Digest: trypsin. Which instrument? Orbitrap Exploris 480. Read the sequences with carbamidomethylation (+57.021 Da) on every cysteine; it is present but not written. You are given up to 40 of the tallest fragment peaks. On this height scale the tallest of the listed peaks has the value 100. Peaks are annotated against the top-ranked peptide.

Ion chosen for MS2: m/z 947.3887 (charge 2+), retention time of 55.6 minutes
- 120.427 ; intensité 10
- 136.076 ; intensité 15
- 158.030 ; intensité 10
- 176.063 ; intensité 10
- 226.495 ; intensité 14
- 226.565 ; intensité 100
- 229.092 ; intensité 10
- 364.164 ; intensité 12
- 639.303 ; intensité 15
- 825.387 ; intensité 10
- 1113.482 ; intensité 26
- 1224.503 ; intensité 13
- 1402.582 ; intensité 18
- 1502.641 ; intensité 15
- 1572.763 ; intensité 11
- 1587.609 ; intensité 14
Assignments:
639.303 y5
825.387 y6 +W
1113.482 y10
1502.641 y13 +TCQ
229.092 b4
1224.503 y11-NH3
136.076 immonium Y
Best match: GGGGYTCQSGSGWDEFTK
Certainty: probable, 90%
Modified residues: only the fixed ones; Intensity explained: 34%; Bonds covered: 5 of 17; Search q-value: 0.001; Stretches of unproven order: T6-Q8, S9-G12, D14-K18